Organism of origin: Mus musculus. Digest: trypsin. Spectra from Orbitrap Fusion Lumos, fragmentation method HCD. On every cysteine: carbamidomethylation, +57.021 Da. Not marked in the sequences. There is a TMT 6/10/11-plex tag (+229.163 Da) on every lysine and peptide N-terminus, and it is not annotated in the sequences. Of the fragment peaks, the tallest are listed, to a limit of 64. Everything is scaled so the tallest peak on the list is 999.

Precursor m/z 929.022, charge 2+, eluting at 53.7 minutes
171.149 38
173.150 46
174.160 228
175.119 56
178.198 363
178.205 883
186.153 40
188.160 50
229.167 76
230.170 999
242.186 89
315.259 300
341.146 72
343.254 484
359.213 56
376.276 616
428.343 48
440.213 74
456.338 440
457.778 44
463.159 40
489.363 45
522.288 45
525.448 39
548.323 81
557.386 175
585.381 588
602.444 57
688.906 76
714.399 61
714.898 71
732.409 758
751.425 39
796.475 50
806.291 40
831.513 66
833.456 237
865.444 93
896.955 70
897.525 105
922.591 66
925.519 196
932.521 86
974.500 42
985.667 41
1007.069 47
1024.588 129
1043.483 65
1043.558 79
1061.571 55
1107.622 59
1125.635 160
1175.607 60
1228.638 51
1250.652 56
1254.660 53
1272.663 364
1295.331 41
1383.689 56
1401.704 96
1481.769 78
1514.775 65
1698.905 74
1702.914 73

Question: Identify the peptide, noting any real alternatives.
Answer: IIEPNEVTPSGDK
Chance of being right: 99%
Competing matches: none found

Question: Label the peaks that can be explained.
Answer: 230.170 is whole tag; 315.259 is a1; 341.146 is EPN internal; 343.254 is b1; 376.276 is y1; 428.343 is a2; 440.213 is PNEV internal; 456.338 is b2; 548.323 is y3; 557.386 is a3; 585.381 is b3; 714.399 is y5-H2O; 732.409 is y5; 796.475 is b5; 833.456 is y6; 897.525 is a6; 925.519 is b6; 932.521 is y7; 1024.588 is b7; 1043.558 is y8-H2O; 1061.571 is y8; 1107.622 is b8-H2O; 1125.635 is b8; 1175.607 is y9; 1254.660 is y10-H2O; 1272.663 is y10; 1383.689 is y11-H2O; 1401.704 is y11; 1481.769 is b12